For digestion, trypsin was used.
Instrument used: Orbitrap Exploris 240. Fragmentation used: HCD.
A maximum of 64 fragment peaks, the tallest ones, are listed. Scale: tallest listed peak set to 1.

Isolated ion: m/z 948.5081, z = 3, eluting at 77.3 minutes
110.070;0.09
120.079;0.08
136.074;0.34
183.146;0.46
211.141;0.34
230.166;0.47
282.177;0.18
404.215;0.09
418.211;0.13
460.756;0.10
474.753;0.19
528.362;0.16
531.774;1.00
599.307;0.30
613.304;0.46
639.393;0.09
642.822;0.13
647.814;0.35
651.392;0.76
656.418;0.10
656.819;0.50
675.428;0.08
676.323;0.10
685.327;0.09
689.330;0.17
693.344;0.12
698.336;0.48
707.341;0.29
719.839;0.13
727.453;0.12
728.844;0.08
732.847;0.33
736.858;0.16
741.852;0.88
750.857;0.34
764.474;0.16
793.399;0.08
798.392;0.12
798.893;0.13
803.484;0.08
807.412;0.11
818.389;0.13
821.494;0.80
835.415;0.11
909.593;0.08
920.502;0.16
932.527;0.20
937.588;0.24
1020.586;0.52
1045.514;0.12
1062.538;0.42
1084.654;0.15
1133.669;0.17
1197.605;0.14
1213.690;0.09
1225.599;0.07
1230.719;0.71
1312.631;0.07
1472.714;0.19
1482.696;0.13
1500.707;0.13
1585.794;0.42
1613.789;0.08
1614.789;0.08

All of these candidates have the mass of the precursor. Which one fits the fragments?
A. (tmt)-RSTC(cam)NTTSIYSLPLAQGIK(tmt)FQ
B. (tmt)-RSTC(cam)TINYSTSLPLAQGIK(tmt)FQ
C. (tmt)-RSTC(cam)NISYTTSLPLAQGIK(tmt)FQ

Answer B: (tmt)-RSTC(cam)TINYSTSLPLAQGIK(tmt)FQ.

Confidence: high
Explained peaks: 120.079 = immonium F; 136.074 = immonium Y; 183.146 = internal LP-28; 211.141 = internal LP; 230.166 = tag ion; 282.177 = internal PLA; 418.211 = b5^2+; 474.753 = b6^2+; 528.362 = internal GIK(tmt); 531.774 = b7^2+; 613.304 = b8^2+; 647.814 = b9-18^2+; 651.392 = y3; 656.418 = internal QGIK(tmt); 656.819 = b9^2+; 675.428 = internal GIK(tmt)F; 698.336 = b10-18^2+; 707.341 = b10^2+; 741.852 = b11-18^2+; 750.857 = b11^2+; 764.474 = y4; 798.392 = b12-18^2+; 798.893 = b12-18^2+ M+1; 818.389 = b5-17; 821.494 = y5; 835.415 = b5; 932.527 = y6-17; 1020.586 = y7; 1045.514 = b7-17; 1062.538 = b7; 1133.669 = y8; 1197.605 = a8; 1213.690 = y9-17; 1225.599 = b8; 1230.719 = y9; 1312.631 = b9; 1472.714 = a11; 1482.696 = b11-18; 1500.707 = b11; 1585.794 = a12; 1613.789 = b12; 1614.789 = b12 M+1